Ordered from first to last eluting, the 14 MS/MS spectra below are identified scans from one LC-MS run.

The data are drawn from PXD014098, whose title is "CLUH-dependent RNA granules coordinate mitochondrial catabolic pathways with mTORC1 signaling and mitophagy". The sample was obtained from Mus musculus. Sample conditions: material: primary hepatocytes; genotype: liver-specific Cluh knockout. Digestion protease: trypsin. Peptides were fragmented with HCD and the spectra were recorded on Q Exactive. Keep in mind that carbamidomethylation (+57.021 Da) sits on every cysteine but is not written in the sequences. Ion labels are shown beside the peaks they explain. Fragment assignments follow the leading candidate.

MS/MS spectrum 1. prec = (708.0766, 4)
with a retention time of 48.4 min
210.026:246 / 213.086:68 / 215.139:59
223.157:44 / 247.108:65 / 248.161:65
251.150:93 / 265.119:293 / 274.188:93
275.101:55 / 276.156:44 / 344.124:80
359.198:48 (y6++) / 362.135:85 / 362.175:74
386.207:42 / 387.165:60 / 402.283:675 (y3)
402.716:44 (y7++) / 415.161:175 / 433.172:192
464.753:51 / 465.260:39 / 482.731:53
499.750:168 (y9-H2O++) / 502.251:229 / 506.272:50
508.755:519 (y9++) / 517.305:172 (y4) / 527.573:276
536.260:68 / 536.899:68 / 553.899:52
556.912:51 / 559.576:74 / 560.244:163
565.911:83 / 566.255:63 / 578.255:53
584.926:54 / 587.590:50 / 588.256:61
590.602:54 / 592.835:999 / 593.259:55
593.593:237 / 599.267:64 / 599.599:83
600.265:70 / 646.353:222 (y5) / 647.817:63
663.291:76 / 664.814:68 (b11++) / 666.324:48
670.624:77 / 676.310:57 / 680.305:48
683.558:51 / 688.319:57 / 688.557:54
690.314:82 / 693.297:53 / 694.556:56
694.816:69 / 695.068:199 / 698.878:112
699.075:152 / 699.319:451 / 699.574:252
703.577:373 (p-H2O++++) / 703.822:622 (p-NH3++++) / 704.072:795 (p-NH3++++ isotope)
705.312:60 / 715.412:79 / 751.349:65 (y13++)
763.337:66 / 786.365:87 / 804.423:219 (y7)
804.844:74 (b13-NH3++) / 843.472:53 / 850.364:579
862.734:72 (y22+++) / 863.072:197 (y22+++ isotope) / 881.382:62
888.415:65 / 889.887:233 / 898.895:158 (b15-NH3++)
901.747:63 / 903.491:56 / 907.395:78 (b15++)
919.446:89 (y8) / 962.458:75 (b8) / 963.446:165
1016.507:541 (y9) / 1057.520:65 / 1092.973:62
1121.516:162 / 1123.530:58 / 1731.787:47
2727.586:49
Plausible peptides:
* QDGQFRVMHTQCHSTPDSAEDVRK, strong, 90%
Monoisotopic mass: 2828.2719 Da
Precursor mass error: +1.9 ppm
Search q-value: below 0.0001
Protein match: Alpha-2-HS-glycoprotein (Ahsg, P29699)
Neutral mass: 2828.277 Da

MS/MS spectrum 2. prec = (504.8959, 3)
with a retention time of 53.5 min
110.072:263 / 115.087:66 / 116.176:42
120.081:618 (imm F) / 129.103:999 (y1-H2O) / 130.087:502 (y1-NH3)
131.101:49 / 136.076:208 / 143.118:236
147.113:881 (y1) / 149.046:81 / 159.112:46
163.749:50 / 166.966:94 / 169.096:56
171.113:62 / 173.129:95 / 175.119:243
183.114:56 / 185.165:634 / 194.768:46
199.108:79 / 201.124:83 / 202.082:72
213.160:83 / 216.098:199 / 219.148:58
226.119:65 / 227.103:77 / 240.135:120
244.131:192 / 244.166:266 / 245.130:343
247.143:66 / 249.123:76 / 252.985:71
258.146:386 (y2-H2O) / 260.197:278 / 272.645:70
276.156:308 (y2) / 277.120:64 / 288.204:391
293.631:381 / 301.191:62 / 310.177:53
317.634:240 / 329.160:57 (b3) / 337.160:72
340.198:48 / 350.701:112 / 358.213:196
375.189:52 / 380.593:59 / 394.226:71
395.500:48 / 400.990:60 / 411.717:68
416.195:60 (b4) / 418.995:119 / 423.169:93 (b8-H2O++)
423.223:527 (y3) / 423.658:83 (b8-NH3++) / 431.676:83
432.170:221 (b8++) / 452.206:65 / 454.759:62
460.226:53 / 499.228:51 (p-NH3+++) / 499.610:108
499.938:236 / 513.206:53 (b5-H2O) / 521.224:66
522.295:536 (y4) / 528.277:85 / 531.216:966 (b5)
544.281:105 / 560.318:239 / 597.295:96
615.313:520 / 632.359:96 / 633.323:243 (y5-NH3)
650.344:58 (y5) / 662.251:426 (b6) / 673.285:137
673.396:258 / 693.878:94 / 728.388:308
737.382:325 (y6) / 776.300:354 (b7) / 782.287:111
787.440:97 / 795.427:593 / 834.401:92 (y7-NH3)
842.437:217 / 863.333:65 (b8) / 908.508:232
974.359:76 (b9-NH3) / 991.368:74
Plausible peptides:
* DGRSDMNSQVFEK, very strong, 99%
Monoisotopic mass: 1511.6675 Da
Precursor mass error: -1.0 ppm
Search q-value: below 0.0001
Protein match: Transport and Golgi organization protein 1 homolog (Mia3, Q8BI84)
Neutral mass: 1511.666 Da
Likely also present: ERLESLNIQREK, charge 3, m/z 505.62; its peaks: b4 528.277, y4 560.318, b5 615.313, y5 673.396, y6 787.440, b7 842.437

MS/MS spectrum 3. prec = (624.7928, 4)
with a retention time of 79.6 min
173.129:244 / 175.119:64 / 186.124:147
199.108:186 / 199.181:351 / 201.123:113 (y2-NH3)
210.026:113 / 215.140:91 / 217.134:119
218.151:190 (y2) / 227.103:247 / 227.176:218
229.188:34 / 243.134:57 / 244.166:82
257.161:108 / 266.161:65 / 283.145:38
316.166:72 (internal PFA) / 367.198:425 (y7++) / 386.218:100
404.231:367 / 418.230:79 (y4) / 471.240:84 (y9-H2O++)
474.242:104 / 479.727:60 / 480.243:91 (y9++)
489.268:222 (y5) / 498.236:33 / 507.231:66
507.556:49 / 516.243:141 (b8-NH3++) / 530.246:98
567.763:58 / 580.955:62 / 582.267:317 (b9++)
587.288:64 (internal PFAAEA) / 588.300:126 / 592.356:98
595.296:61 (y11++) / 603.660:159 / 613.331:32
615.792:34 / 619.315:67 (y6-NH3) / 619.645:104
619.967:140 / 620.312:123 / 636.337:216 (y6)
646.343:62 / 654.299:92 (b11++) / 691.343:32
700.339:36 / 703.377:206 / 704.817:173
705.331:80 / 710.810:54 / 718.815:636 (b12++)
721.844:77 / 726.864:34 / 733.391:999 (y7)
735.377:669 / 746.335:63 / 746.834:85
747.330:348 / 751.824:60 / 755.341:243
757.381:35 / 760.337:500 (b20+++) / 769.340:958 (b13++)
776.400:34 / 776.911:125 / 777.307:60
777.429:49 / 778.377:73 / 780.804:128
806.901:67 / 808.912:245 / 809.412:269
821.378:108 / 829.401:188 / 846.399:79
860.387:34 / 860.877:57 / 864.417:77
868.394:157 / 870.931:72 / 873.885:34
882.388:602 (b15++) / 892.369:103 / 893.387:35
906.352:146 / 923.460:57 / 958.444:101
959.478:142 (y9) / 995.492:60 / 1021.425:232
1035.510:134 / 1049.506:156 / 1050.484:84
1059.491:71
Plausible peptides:
* CPTFRRETDGSETPEPFAAEAK, strong, 90%
Monoisotopic mass: 2495.1387 Da
Precursor mass error: +1.4 ppm
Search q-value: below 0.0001
Protein match: Staphylococcal nuclease domain-containing protein 1 (Snd1, Q78PY7)
Neutral mass: 2495.142 Da

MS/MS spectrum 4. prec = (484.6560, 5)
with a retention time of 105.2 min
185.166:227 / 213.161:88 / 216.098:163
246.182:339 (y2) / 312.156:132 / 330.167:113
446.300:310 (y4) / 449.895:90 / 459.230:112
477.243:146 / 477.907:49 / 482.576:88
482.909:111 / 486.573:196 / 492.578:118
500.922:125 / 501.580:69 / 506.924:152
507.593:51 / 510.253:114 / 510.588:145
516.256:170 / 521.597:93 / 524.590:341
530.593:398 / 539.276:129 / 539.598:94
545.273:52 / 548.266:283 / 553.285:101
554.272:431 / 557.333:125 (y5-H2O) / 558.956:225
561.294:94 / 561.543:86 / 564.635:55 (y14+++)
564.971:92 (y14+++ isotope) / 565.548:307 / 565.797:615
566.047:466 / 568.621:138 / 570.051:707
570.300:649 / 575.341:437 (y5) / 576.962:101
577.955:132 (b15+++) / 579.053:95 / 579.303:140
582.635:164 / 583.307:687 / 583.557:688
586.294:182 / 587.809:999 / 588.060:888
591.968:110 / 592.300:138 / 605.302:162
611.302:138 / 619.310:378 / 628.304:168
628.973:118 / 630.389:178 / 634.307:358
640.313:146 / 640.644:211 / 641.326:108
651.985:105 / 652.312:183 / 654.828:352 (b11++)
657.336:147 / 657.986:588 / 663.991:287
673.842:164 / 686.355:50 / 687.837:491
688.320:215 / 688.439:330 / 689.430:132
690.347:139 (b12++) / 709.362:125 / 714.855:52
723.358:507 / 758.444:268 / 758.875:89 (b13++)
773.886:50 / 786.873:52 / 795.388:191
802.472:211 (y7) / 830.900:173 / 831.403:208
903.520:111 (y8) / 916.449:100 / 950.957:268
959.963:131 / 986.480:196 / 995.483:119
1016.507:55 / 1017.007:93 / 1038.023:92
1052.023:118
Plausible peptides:
* AASNLRDNYRFAHTNIESLVK, strong, 90%
Monoisotopic mass: 2418.2404 Da
Precursor mass error: +1.3 ppm
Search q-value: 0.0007
Protein match: Protein disulfide-isomerase A3 (Pdia3, P27773)
Neutral mass: 2418.244 Da

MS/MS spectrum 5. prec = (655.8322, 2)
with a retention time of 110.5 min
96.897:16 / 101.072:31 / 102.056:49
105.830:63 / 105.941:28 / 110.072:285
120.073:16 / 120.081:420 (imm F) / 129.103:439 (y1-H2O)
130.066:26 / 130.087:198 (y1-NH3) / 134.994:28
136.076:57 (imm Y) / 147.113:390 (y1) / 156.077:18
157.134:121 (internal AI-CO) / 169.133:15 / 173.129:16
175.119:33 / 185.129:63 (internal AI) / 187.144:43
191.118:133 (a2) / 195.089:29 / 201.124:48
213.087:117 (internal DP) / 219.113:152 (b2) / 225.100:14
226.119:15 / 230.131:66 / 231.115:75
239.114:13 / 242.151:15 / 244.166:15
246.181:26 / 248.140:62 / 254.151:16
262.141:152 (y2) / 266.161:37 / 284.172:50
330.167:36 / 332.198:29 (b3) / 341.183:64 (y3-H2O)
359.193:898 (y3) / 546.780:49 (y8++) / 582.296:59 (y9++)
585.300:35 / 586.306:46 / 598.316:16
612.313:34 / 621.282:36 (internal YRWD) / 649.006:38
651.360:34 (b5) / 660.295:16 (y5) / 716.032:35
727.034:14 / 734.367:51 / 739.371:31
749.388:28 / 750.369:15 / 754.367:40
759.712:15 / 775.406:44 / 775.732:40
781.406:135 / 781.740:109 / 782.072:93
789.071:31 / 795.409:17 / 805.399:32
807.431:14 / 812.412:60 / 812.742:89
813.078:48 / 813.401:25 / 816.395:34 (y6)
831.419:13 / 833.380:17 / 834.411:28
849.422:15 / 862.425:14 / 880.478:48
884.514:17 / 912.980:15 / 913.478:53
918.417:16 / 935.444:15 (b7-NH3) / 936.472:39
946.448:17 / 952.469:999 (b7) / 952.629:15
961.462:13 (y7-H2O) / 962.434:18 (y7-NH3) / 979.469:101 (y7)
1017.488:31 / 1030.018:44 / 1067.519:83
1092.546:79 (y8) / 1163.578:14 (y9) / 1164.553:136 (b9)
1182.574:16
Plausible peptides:
* FAIYRWDPDK, very strong, 99%
Monoisotopic mass: 1309.6455 Da
Precursor mass error: +3.3 ppm
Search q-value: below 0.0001
Protein match: Succinate dehydrogenase [ubiquinone] iron-sulfur subunit, mitochondrial (Sdhb, Q9CQA3)
Neutral mass: 1309.650 Da

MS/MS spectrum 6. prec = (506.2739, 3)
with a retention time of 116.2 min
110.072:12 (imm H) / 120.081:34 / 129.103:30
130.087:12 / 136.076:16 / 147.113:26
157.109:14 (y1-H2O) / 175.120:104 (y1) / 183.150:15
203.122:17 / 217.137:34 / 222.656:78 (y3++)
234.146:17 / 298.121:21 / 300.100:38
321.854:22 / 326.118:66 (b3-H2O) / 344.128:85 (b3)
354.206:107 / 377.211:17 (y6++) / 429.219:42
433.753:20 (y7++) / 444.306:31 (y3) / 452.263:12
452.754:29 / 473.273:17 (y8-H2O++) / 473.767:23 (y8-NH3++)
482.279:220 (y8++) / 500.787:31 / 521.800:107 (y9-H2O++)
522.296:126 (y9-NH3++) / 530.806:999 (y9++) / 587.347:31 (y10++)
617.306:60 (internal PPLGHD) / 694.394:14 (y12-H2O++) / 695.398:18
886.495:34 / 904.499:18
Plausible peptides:
* (-17.03)-QTMIPPLGHDLRR, very strong, 99%
Monoisotopic mass: 1515.7980 Da
Precursor mass error: +1.2 ppm
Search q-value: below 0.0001
Protein match: Peroxisomal succinyl-coenzyme A thioesterase (Acot4, Q8BWN8)
Neutral mass: 1515.800 Da

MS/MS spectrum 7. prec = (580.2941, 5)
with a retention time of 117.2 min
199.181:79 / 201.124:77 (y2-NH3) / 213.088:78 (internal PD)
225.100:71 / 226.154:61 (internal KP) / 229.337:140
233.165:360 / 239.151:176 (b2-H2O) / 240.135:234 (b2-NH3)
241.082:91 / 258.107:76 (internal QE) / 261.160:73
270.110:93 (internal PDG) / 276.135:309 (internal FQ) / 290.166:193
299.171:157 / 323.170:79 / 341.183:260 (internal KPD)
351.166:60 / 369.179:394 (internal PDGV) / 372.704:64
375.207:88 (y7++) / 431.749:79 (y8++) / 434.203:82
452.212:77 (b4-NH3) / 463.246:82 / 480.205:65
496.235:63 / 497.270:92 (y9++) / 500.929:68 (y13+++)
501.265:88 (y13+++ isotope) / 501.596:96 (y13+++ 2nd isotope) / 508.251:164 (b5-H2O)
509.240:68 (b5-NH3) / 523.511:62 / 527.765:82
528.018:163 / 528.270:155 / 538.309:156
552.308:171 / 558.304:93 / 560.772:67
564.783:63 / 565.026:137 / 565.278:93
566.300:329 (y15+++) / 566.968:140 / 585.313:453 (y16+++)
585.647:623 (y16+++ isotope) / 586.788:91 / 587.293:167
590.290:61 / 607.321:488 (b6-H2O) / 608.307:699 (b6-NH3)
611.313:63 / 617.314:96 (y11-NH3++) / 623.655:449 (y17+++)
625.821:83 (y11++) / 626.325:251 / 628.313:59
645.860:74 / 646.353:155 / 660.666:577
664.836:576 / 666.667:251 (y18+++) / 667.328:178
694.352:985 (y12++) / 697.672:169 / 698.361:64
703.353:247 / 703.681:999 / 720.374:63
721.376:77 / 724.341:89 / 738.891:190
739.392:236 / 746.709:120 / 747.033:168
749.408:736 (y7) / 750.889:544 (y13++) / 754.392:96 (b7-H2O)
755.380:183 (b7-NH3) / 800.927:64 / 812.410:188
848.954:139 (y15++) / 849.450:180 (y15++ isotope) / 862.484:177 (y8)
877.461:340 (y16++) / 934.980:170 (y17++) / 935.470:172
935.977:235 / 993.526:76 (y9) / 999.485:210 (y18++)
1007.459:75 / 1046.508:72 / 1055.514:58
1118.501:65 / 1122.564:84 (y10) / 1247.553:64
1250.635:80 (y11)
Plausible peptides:
* QKPDGVFQEDGPVIHQEMIGGFRNAK, strong, 90%
Monoisotopic mass: 2896.4290 Da
Precursor mass error: +1.8 ppm
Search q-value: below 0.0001
Protein match: Complement C3 (C3, P01027)
Neutral mass: 2896.434 Da

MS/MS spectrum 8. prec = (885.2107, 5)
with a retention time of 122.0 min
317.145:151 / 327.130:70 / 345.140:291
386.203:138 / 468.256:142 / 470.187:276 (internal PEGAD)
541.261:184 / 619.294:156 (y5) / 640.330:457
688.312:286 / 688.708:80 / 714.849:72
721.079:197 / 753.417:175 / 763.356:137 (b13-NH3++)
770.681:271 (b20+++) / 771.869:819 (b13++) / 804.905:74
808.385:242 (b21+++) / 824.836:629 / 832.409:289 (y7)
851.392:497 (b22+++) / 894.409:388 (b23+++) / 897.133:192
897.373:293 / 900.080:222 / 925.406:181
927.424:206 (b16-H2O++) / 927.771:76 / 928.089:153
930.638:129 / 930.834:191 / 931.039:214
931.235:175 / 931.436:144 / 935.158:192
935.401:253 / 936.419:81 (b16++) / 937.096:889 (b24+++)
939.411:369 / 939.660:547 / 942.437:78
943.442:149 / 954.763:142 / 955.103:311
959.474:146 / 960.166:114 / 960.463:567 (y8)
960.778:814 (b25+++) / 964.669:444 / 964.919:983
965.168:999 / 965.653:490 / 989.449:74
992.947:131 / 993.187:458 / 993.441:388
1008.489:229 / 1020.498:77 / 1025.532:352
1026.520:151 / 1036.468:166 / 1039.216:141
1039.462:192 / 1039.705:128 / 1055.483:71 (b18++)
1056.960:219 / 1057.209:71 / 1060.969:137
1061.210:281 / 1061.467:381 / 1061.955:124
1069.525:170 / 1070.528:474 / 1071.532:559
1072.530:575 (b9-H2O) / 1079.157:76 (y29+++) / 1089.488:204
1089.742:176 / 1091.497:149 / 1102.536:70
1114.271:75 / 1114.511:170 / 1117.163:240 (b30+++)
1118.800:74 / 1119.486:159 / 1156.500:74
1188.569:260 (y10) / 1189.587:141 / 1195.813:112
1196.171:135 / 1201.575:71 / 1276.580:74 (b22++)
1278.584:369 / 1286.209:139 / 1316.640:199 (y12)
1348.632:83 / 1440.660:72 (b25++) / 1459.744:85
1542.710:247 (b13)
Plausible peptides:
* ERSPSERTFPPEEEAETHAELEEQAPEGADIQNVEDEVK, strong, 90%
Monoisotopic mass: 4421.0055 Da
Precursor mass error: +2.6 ppm
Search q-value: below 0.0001
Protein match: Aspartyl/asparaginyl beta-hydroxylase (Asph, Q8BSY0)
Neutral mass: 4421.017 Da

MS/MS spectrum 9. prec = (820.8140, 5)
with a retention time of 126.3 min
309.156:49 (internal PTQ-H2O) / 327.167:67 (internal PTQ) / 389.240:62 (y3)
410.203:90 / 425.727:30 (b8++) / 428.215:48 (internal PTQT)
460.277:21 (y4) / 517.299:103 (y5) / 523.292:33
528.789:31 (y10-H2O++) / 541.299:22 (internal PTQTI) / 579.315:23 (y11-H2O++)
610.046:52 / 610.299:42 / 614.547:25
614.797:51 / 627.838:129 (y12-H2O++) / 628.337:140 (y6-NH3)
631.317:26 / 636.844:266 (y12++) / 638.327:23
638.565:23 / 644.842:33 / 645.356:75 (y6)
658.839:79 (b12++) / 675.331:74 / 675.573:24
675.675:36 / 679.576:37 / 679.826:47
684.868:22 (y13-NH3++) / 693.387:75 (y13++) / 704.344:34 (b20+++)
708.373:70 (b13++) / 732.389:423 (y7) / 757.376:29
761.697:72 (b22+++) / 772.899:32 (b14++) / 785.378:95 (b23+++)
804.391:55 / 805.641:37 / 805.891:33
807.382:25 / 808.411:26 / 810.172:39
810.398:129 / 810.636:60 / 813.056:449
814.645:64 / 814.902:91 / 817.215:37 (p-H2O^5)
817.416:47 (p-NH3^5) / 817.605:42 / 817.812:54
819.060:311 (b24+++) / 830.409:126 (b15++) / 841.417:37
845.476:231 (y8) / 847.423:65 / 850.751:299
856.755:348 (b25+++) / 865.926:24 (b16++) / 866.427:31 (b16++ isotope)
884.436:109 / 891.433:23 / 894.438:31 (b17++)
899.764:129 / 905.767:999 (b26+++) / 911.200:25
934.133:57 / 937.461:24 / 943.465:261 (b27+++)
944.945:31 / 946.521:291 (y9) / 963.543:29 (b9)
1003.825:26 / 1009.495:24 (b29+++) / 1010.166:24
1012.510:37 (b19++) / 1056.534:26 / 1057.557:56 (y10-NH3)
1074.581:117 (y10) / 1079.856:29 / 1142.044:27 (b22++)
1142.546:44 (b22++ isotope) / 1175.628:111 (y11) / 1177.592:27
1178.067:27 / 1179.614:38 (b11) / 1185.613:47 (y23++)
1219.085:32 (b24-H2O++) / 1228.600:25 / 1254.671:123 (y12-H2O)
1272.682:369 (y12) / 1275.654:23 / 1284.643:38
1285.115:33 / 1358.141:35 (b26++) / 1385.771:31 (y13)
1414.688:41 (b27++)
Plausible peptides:
* EGRVISHAISEHVEDAGVHSGDATLM(+15.99)LPTQTISQGAIEK, very strong, 99%
Monoisotopic mass: 4099.0280 Da
Precursor mass error: +1.4 ppm
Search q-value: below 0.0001
Protein match: Carbamoyl-phosphate synthase [ammonia], mitochondrial (Cps1, Q8C196)
Neutral mass: 4099.034 Da

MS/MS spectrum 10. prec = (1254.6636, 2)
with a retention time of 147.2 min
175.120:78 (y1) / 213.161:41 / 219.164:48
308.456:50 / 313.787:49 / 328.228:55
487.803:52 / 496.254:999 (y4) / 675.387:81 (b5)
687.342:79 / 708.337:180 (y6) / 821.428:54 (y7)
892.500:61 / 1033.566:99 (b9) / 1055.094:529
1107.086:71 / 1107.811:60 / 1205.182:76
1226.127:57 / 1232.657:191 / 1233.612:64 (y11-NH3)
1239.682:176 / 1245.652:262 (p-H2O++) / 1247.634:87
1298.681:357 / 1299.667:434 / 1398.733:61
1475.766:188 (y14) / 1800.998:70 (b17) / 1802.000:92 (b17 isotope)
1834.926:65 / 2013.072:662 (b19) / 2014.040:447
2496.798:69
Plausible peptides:
* LLRYESSALPAGQLTSLPDYASR, strong, 90%
Monoisotopic mass: 2507.3020 Da
Precursor mass error: +4.2 ppm
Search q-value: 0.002
Protein match: Heat shock protein 75 kDa, mitochondrial (Trap1, Q9CQN1)
Neutral mass: 2507.313 Da

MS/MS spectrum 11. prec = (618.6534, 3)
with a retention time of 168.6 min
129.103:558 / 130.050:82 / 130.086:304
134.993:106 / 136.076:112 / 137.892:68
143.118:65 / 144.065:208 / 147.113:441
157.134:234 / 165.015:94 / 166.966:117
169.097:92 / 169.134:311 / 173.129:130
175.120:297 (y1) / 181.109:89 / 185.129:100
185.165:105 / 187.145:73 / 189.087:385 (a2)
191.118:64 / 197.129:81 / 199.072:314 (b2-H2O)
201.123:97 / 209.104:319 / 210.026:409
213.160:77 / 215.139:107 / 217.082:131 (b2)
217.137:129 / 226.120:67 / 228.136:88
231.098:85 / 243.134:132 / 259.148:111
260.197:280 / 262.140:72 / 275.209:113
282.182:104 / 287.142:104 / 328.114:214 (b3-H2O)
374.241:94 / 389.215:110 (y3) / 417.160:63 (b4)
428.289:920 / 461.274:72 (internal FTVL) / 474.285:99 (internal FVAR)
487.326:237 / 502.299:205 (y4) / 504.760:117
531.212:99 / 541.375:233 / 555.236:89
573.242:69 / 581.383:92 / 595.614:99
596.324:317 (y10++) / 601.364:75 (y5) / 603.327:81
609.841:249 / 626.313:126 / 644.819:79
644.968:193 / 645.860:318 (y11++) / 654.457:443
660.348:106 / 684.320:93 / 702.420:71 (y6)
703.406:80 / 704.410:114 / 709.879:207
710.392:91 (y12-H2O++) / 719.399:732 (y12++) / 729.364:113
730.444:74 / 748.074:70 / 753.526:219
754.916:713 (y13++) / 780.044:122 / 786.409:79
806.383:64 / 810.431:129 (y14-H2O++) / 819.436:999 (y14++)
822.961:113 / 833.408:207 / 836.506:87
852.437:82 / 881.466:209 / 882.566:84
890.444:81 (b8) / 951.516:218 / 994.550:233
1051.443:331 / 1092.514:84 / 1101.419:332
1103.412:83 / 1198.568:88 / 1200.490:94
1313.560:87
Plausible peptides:
* DTEAFVARDFTVLVDR, very strong, 99%
Monoisotopic mass: 1852.9319 Da
Precursor mass error: +3.5 ppm
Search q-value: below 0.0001
Protein match: Peroxisomal ATPase PEX1 (Pex1, Q5BL07)
Neutral mass: 1852.938 Da

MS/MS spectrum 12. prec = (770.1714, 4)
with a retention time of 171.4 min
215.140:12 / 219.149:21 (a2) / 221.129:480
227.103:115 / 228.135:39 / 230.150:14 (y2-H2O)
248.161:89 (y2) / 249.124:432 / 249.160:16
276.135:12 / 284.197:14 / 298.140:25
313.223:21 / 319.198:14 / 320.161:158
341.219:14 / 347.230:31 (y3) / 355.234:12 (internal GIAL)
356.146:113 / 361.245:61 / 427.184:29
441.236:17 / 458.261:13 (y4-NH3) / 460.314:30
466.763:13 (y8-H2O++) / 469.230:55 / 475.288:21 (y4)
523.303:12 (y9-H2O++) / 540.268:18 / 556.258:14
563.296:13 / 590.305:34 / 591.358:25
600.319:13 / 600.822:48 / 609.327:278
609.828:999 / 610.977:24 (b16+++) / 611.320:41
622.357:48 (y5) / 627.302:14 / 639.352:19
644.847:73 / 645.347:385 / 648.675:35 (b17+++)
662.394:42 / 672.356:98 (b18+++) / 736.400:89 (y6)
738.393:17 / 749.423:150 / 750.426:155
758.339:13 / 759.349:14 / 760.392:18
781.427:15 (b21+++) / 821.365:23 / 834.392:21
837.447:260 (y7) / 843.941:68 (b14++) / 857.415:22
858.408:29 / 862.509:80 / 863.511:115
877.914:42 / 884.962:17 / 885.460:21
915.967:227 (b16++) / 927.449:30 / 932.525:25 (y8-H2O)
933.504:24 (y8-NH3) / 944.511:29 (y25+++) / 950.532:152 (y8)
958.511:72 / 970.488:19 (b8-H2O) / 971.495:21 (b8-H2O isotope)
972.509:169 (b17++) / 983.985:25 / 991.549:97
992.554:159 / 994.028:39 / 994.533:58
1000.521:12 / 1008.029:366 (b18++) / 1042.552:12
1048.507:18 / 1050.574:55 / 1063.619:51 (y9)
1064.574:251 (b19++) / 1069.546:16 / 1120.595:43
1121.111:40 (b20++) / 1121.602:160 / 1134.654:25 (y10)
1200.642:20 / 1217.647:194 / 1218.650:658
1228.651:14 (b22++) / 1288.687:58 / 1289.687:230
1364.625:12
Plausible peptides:
* FVHDNYVIRRTAVDSGIALLTNFQVTK, strong, 90%
Monoisotopic mass: 3076.6458 Da
Precursor mass error: +3.5 ppm
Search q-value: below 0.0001
Protein match: Carbamoyl-phosphate synthase [ammonia], mitochondrial (Cps1, Q8C196)
Neutral mass: 3076.656 Da
Likely also present: TFAPEEISAMVLTK, charge 2, m/z 768.90; its peaks: b2 249.124, b3 320.161, y3 361.245, y4 460.314, y5 591.358, y6 662.394, y7 749.423, y8 862.509, y9 991.549, y10 1120.595, y11 1217.647, y12 1288.687

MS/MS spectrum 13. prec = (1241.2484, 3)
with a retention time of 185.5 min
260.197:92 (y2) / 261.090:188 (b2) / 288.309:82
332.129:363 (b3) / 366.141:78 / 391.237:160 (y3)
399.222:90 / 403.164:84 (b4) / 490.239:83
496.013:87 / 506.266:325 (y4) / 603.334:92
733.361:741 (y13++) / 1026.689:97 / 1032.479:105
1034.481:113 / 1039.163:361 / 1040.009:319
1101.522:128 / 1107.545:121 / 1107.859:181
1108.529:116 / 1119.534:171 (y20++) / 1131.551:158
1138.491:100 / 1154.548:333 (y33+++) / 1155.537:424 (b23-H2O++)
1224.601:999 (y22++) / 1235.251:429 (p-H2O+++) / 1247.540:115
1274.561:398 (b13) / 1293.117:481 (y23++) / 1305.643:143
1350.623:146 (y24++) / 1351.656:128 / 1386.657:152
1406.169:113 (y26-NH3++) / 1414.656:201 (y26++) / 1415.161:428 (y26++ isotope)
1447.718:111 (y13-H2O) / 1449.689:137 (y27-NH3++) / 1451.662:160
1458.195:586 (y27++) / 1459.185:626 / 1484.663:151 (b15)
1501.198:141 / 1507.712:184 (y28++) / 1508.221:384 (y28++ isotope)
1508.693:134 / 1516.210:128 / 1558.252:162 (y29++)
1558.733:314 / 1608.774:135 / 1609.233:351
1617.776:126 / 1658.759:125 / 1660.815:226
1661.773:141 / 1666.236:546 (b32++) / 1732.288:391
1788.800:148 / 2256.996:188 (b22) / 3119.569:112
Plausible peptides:
* MEAAGFTVSGADHPICPVMLGDARLSSQMADDMLK, strong, 90%
Monoisotopic mass: 3720.7078 Da
Precursor mass error: +4.2 ppm
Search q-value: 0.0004
Protein match: 2-amino-3-ketobutyrate coenzyme A ligase, mitochondrial (Gcat, O88986)
Neutral mass: 3720.723 Da

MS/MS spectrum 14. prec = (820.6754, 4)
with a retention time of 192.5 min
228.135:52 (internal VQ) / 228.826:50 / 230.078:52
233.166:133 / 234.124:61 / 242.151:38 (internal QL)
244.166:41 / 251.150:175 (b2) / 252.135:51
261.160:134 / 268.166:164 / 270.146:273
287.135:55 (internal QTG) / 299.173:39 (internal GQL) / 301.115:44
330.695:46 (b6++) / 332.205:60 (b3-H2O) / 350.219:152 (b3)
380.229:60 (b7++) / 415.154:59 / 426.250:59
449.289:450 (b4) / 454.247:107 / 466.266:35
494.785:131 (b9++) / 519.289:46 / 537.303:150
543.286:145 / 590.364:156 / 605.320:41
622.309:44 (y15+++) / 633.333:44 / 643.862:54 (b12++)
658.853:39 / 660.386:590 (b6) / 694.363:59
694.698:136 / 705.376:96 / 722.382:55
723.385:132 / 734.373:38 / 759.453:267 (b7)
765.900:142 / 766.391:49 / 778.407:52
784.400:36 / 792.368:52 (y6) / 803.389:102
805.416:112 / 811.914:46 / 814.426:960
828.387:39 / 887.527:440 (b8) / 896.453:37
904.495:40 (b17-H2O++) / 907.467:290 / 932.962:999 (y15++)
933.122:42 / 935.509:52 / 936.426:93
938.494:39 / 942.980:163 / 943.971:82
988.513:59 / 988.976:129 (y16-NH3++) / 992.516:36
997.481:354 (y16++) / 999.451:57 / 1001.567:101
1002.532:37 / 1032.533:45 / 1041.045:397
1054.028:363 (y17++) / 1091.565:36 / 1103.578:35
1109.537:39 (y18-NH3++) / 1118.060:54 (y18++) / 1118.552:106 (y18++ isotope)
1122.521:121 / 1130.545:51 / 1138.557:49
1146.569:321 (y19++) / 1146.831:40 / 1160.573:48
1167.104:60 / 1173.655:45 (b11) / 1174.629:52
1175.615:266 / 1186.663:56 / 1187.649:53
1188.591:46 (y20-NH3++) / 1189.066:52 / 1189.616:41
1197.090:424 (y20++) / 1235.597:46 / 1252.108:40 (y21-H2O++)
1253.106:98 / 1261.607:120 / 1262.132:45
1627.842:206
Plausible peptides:
* HLVVPNVQTGQLEPLLSRFTEEEEQQMK, strong, 90%
Monoisotopic mass: 3278.6605 Da
Precursor mass error: +3.6 ppm
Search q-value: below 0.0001
Protein match: Proline dehydrogenase 1, mitochondrial (Prodh, Q9WU79)
Neutral mass: 3278.672 Da